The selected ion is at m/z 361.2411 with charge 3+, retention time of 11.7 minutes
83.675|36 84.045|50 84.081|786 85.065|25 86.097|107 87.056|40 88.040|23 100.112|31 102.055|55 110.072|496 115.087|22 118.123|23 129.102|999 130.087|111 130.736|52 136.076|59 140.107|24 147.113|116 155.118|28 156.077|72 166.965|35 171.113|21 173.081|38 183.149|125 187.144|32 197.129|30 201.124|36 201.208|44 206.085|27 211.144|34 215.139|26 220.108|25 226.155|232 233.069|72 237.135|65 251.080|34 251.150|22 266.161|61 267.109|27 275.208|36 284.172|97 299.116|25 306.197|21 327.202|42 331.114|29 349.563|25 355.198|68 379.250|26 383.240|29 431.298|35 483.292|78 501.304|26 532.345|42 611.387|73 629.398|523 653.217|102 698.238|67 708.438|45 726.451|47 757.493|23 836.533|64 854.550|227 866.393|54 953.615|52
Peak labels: 84.081 [immonium K-NH3], 129.102 [y1-H2O], 130.087 [y1-NH3], 147.113 [y1], 211.144 [b2-NH3], 275.208 [y2], 306.197 [y6-H2O²⁺], 327.202 [int. KPT], 355.198 [int. PTGV], 379.250 [y7²⁺], 431.298 [y4], 483.292 [int. PTGVK], 532.345 [y5], 611.387 [y6-H2O], 629.398 [y6], 708.438 [b7], 757.493 [y7], 836.533 [y8-H2O], 854.550 [y8], 953.615 [y9]
Best match: KVPKPTGVKK (0.99)
Chemical formula: C50H92N14O12
Mass error: -0.4 ppm
Bond coverage: 9 of 9
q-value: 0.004
Protein match: Serine/threonine-protein kinase MRCK beta (CDC42BPB, Q9Y5S2)
Location: 1103-1112
Protein's organism: Homo sapiens
Neutral mass: 1080.701 Da
Order not shown by the fragments: none

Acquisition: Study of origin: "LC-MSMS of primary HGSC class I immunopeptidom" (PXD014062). Species sampled: Homo sapiens. Recorded for this sample: material: ovarian tumor tissue; clinical group: high-grade serous ovarian carcinoma; extract: MHC class I immunoprecipitated peptides (W6/32). The peptides were analyzed without enzymatic digestion. Instrument used: Q Exactive HF.